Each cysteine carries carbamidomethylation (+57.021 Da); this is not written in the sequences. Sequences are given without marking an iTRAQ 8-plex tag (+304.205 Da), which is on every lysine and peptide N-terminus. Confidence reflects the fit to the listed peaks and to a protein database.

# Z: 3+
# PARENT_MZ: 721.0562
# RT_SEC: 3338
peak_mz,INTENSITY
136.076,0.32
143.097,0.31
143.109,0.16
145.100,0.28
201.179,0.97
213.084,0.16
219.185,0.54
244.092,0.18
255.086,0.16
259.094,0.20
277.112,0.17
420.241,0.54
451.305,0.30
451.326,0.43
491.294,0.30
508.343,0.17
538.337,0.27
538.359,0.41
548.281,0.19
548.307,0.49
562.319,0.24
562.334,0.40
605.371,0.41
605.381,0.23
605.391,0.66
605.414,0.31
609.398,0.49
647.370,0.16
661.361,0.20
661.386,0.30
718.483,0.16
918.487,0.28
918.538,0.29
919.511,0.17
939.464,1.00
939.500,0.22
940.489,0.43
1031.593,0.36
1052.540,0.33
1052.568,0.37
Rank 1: WALENLFENMASK - 99%
PTMs: only the fixed ones; Error: -1.4 ppm; Backbone bonds with an ion: 7 of 12; Order taken from the database: L3-N5, F7-M10
Fragment assignments:
y3 609.398
y1 451.326
y2 538.359
b2 562.334
b6 1031.593
b1 491.294
b5 918.487

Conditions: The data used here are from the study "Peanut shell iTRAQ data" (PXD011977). The sample derives from Arachis hypogaea. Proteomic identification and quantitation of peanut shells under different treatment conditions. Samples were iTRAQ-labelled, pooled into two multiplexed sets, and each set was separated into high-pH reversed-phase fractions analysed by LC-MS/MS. Recorded for this sample: run type: fraction series; material: shell; extract: high-pH reversed-phase peptide fraction; itraq channels: mixed treatment conditions. The protease used was trypsin. Recorded on TripleTOF 5600.